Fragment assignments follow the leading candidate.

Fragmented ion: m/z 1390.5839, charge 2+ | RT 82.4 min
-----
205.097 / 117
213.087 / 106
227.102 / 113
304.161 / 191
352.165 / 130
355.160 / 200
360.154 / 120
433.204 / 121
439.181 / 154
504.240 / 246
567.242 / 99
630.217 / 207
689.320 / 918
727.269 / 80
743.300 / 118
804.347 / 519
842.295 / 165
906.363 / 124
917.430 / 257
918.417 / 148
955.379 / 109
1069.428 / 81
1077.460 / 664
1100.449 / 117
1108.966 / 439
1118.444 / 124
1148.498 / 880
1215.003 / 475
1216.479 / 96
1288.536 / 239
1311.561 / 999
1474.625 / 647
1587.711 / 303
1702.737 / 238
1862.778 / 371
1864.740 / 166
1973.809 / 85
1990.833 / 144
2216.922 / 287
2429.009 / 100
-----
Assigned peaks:
  304.161 y(2) +ER
  433.204 y(3) +E
  504.240 y(4) +A
  689.320 y(6) +GQ
  804.347 y(7) +D
  917.430 y(8) +I
  1077.460 y(9) +C(+57.02)
  1148.498 y(10) +A
  1311.561 y(11) +Y
  1474.625 y(12) +Y
  1587.711 y(13) +L
  1702.737 y(14) +D
  1862.778 y(15) +C(+57.02)
  1990.833 y(16) +Q
  2216.922 y(18) +PE
  1108.966 y(18)^2
  2429.009 y(20) +PD
  1215.003 y(20)^2
  1288.536 y(21)^2 +F
  205.097 b(2) +GF
  352.165 b(3) +F
  1973.809 y(16)-NH3
  1100.449 y(18)-NH3^2
  213.087 internal PD
  227.102 internal PE
  355.160 internal PEQ
  360.154 internal FPD
  439.181 internal PDPE
  567.242 internal PDPEQ
  630.217 internal PEQC(+57.02)D
  727.269 internal PDPEQC(+57.02)
  743.300 internal PEQC(+57.02)DL
Top hit: GFFPDPEQC(+57.02)DLYYAC(+57.02)IDGQAEER (0.99)
Modifications: carbamidomethylation on C9 and carbamidomethylation on C15; Monoisotopic mass: 2779.1530 Da; Error: +0.1 ppm; Matched intensity: 91%; Bond coverage: 17 of 22; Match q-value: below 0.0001; Protein: Chitin-binding type-2 domain-containing protein (100115255, A0A7M6UDL0); Neutral mass: 2779.153 Da; Residues the ladder does not order: G1-F2, P4-D5, P6-E7, G18-Q19, E22-R23

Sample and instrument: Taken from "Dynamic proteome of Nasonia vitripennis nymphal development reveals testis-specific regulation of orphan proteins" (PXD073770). The biological material was derived from Nasonia vitripennis. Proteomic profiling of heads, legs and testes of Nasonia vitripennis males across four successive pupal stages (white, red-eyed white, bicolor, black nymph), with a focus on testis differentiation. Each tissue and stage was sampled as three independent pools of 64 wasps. The digesting enzyme was trypsin. Run on Q Exactive HF.